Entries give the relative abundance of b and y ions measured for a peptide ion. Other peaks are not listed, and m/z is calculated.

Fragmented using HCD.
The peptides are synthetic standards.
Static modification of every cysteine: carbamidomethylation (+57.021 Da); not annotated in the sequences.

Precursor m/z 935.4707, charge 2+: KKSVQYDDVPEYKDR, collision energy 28
x=807.400 y=100 [y6],
x=871.423 y=60 [y14++],
x=906.468 y=60 [y7],
x=175.119 y=40 [y1],
x=964.473 y=40 [b8],
x=1021.495 y=40 [y8],
x=1063.542 y=40 [b9],
x=1299.585 y=40 [y10],
x=257.197 y=20 [b2],
x=443.298 y=20 [b4],
x=849.446 y=20 [b7],
x=1136.522 y=20 [y9],
x=1427.644 y=20 [y11]

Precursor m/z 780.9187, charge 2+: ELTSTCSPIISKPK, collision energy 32
x=1029.576 y=100 [y9],
x=244.166 y=93 [y2],
x=782.513 y=92 [y7],
x=869.545 y=82 [y8],
x=659.855 y=78 [y12++],
x=1130.624 y=70 [y10],
x=459.293 y=67 [y4],
x=1217.656 y=65 [y11],
x=243.134 y=57 [b2],
x=1318.703 y=44 [y12],
x=572.377 y=34 [y5],
x=609.332 y=29 [y11++],
x=372.261 y=22 [y3],
x=344.182 y=21 [b3],
x=716.397 y=19 [y13++],
x=565.816 y=14 [y10++],
x=989.461 y=11 [b9],
x=147.113 y=6 [y1],
x=515.292 y=6 [y9++],
x=431.214 y=4 [b4],
x=685.461 y=4 [y6],
x=532.261 y=3 [b5]

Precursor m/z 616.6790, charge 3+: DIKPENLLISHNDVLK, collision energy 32
x=746.412 y=100 [y13++],
x=812.426 y=83 [y7],
x=925.510 y=62 [y8],
x=810.436 y=57 [b7],
x=147.113 y=40 [y1],
x=697.352 y=37 [b6],
x=725.394 y=28 [y6],
x=406.717 y=24 [y7++],
x=260.197 y=23 [y2],
x=588.335 y=23 [y5],
x=745.386 y=20 [b13++],
x=1038.594 y=20 [y9],
x=359.265 y=15 [y3],
x=463.259 y=14 [y8++],
x=363.201 y=13 [y6++],
x=923.520 y=13 [b8],
x=229.118 y=10 [b2],
x=583.309 y=9 [b5],
x=633.364 y=9 [y11++],
x=474.292 y=7 [y4],
x=794.920 y=7 [b14++],
x=349.179 y=6 [b6++],
x=405.721 y=6 [b7++],
x=697.886 y=6 [y12++],
x=519.801 y=5 [y9++],
x=1265.721 y=5 [y11],
x=687.872 y=4 [b12++],
x=1151.678 y=4 [y10],
x=357.213 y=3 [b3],
x=462.263 y=2 [b8++],
x=576.343 y=2 [y10++],
x=851.462 y=2 [b15++],
x=1036.604 y=2 [b9],
x=630.851 y=1 [b11++],
x=1394.764 y=1 [y12]

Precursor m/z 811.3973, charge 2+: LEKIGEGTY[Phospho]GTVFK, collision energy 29
x=1138.482 y=100 [y10],
x=690.334 y=78 [y12++],
x=484.313 y=52 [b4],
x=1251.566 y=44 [y11],
x=952.418 y=37 [y8],
x=294.181 y=27 [y2],
x=371.229 y=23 [b3],
x=670.377 y=14 [b6],
x=147.113 y=11 [y1],
x=243.134 y=10 [b2],
x=754.855 y=10 [y13++],
x=1081.460 y=10 [y9],
x=541.334 y=8 [b5],
x=1328.613 y=8 [b12],
x=551.319 y=6 [y5],
x=794.348 y=6 [y6],
x=895.396 y=6 [y7],
x=1379.661 y=6 [y12],
x=393.250 y=5 [y3],
x=1229.545 y=3 [b11],
x=1475.682 y=3 [b13],
x=494.297 y=2 [y4],
x=626.286 y=2 [y11++],
x=828.446 y=2 [b8],
x=1071.476 y=2 [b9],
x=1128.497 y=2 [b10]

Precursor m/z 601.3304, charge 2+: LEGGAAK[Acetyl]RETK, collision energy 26
x=480.267 y=100 [y9++],
x=959.527 y=52 [y9],
x=544.788 y=42 [y10++],
x=248.160 y=26 [y2],
x=243.134 y=24 [b2],
x=954.500 y=24 [b9],
x=774.447 y=16 [y6],
x=1055.548 y=11 [b10],
x=147.113 y=9 [y1],
x=703.410 y=8 [y5],
x=533.304 y=7 [y4],
x=1088.569 y=7 [y10],
x=451.756 y=6 [y8++],
x=845.484 y=6 [y7],
x=528.278 y=5 [b10++],
x=902.505 y=5 [y8],
x=300.155 y=4 [b3],
x=357.177 y=3 [b4],
x=428.214 y=3 [b5],
x=825.458 y=3 [b8],
x=377.203 y=1 [y3],
x=423.246 y=1 [y7++],
x=499.251 y=1 [b6],
x=669.357 y=1 [b7]

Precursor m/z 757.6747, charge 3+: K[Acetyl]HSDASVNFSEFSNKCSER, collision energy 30
x=308.172 y=100 [b2],
x=982.426 y=82 [y17++],
x=881.411 y=69 [b8],
x=1027.463 y=39 [y8],
x=880.394 y=36 [y7],
x=1243.537 y=35 [y10],
x=1244.554 y=25 [b11],
x=514.235 y=24 [y8++],
x=551.224 y=24 [y4],
x=1028.480 y=22 [b9],
x=1156.505 y=22 [y9],
x=793.362 y=20 [y6],
x=514.743 y=19 [b9++],
x=767.368 y=19 [b7],
x=668.300 y=18 [b6],
x=752.828 y=17 [y12++],
x=938.910 y=15 [y16++],
x=622.272 y=14 [y10++],
x=845.878 y=14 [y14++],
x=175.119 y=13 [y1],
x=679.319 y=13 [y5],
x=391.194 y=11 [y3],
x=441.209 y=11 [b8++],
x=581.268 y=11 [b5],
x=695.806 y=10 [y11++],
x=395.204 y=8 [b3],
x=440.701 y=8 [y7++],
x=622.781 y=8 [b11++],
x=696.315 y=8 [b12++],
x=1050.956 y=8 [y18++],
x=1390.606 y=8 [y11],
x=1504.649 y=8 [y12],
x=510.231 y=7 [b4],
x=802.362 y=7 [y13++],
x=1391.623 y=7 [b12],
x=397.185 y=5 [y6++],
x=558.259 y=4 [b10++],
x=578.756 y=4 [y9++],
x=340.163 y=3 [y5++],
x=1115.512 y=3 [b10],
x=304.162 y=2 [y2],
x=384.188 y=2 [b7++],
x=1048.953 y=2 [b18++],
x=940.915 y=1 [b16++]

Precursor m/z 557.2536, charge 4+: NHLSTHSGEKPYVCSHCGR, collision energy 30
x=658.969 y=100 [y17+++],
x=252.109 y=88 [b2],
x=568.242 y=64 [y9++],
x=529.230 y=52 [y4],
x=768.838 y=52 [y13++],
x=621.274 y=48 [y16+++],
x=776.293 y=44 [y6],
x=616.262 y=28 [y5],
x=725.322 y=24 [y12++],
x=345.670 y=20 [b6++],
x=392.171 y=20 [y3],
x=558.581 y=20 [y14+++],
x=365.193 y=16 [b3],
x=546.265 y=16 [b10++],
x=1135.477 y=16 [y9],
x=512.894 y=12 [y13+++],
x=592.263 y=12 [y15+++],
x=875.361 y=12 [y7],
x=388.650 y=8 [y6++],
x=265.119 y=4 [y4++],
x=389.186 y=4 [b7++],
x=438.184 y=4 [y7++],
x=537.584 y=4 [b14+++],
x=632.290 y=4 [y10++],
x=704.655 y=4 [y18+++],
x=837.367 y=4 [y14++]

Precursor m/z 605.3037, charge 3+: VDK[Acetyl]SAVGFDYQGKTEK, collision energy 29
x=715.352 y=100 [y13++],
x=857.918 y=67 [y15++],
x=1172.558 y=57 [y10],
x=586.783 y=54 [y10++],
x=800.404 y=48 [y14++],
x=636.317 y=47 [y11++],
x=671.836 y=40 [y12++],
x=562.320 y=30 [y5],
x=968.468 y=30 [y8],
x=385.208 y=29 [b3],
x=853.441 y=26 [y7],
x=215.103 y=19 [b2],
x=543.277 y=15 [b5],
x=427.224 y=13 [y7++],
x=690.378 y=13 [y6],
x=377.203 y=12 [y3],
x=558.272 y=12 [y9++],
x=1271.627 y=12 [y11],
x=147.113 y=11 [y1],
x=1115.537 y=11 [y9],
x=484.738 y=8 [y8++],
x=1429.696 y=7 [y13],
x=1342.664 y=6 [y12],
x=642.346 y=5 [b6],
x=699.367 y=5 [b7],
x=276.155 y=4 [y2],
x=472.240 y=4 [b4],
x=505.298 y=3 [y4],
x=961.463 y=3 [b9]

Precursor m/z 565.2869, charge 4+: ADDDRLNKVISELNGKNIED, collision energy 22
x=709.034 y=100 [b19+++],
x=678.841 y=89 [b12++],
x=134.045 y=81 [y1],
x=666.020 y=50 [b18+++],
x=735.383 y=35 [b13++],
x=675.331 y=25 [y6],
x=789.374 y=25 [y7],
x=628.325 y=23 [b17+++],
x=570.804 y=14 [b10++],
x=792.405 y=11 [b14++],
x=884.963 y=11 [b16++],
x=514.262 y=8 [b9++],
x=528.606 y=8 [b14+++],
x=941.984 y=7 [b17++],
x=263.087 y=6 [y2],
x=395.190 y=6 [y7++],
x=452.897 y=6 [b12+++],
x=691.359 y=6 [y18+++],
x=490.591 y=5 [b13+++],
x=614.320 y=5 [b11++],
x=800.353 y=5 [b7],
x=187.071 y=4 [b2],
x=590.311 y=4 [b16+++],
x=618.309 y=3 [y5],
x=820.916 y=3 [b15++],
x=338.169 y=2 [y6++],
x=729.701 y=2 [y19+++],
x=998.527 y=2 [b18++],
x=417.125 y=1 [b4]

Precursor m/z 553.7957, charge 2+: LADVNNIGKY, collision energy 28
x=922.463 y=100 [y8],
x=993.500 y=48 [y9],
x=185.128 y=43 [b2],
x=300.155 y=32 [b3],
x=708.367 y=32 [y6],
x=367.198 y=26 [y3],
x=807.436 y=21 [y7],
x=182.081 y=11 [y1],
x=480.282 y=9 [y4],
x=594.325 y=9 [y5],
x=310.176 y=8 [y2],
x=627.310 y=8 [b6],
x=740.394 y=7 [b7],
x=399.224 y=5 [b4],
x=797.415 y=3 [b8],
x=497.254 y=2 [y9++],
x=513.267 y=2 [b5],
x=925.510 y=2 [b9],
x=461.735 y=1 [y8++]

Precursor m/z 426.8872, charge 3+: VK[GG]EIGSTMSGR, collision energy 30
x=319.172 y=100 [y3],
x=450.213 y=68 [y4],
x=551.261 y=22 [y5],
x=175.119 y=16 [y1],
x=471.256 y=14 [b3],
x=641.362 y=13 [b5],
x=232.140 y=12 [y2],
x=638.293 y=10 [y6],
x=584.340 y=8 [b4],
x=695.314 y=8 [y7],
x=728.394 y=6 [b6],
x=829.441 y=5 [b7],
x=342.214 y=4 [b2],
x=524.261 y=4 [b9++],
x=225.610 y=3 [y4++],
x=236.132 y=2 [b3++],
x=808.398 y=2 [y8]

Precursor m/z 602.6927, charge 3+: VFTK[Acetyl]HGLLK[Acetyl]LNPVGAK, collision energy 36
x=471.293 y=100 [y5],
x=698.420 y=56 [y7],
x=585.336 y=52 [y6],
x=275.171 y=51 [y3],
x=644.890 y=33 [y12++],
x=825.462 y=30 [b7],
x=938.546 y=28 [b8],
x=1151.715 y=27 [y11],
x=868.525 y=26 [y8],
x=712.378 y=19 [b6],
x=147.113 y=16 [y1],
x=981.609 y=15 [y9],
x=247.144 y=13 [b2],
x=1108.651 y=13 [b9],
x=780.467 y=11 [y14++],
x=1288.774 y=11 [y12],
x=374.240 y=10 [y4],
x=854.001 y=10 [y15++],
x=218.150 y=9 [y2],
x=655.356 y=9 [b5],
x=1094.693 y=8 [y10],
x=729.943 y=3 [y13++],
x=236.150 y=2 [y5++],
x=491.308 y=2 [y9++],
x=554.829 y=2 [b9++]

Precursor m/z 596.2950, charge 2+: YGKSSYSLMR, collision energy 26
x=843.403 y=100 [y7],
x=486.253 y=42 [y8++],
x=514.763 y=36 [y9++],
x=756.371 y=30 [y6],
x=436.219 y=19 [b4],
x=175.119 y=13 [y1],
x=349.187 y=13 [b3],
x=506.276 y=13 [y4],
x=669.339 y=13 [y5],
x=971.498 y=10 [y8],
x=1028.519 y=6 [y9],
x=306.159 y=3 [y2],
x=523.251 y=3 [b5],
x=1017.471 y=3 [b9],
x=221.092 y=2 [b2]

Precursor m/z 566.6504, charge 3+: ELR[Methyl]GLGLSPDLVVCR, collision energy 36
x=533.286 y=100 [y4],
x=646.370 y=100 [y5],
x=434.218 y=99 [y3],
x=761.397 y=99 [y6],
x=858.450 y=85 [y7],
x=840.494 y=80 [b8],
x=753.462 y=52 [b7],
x=640.378 y=46 [b6],
x=1052.573 y=35 [b10],
x=429.729 y=34 [y7++],
x=175.119 y=21 [y1],
x=335.150 y=19 [y2],
x=583.356 y=9 [b5],
x=945.482 y=9 [y8],
x=413.251 y=6 [b3],
x=1165.658 y=4 [b11],
x=420.751 y=3 [b8++],
x=473.245 y=3 [y8++],
x=728.409 y=3 [y13++],
x=469.277 y=1 [b9++],
x=470.272 y=1 [b4]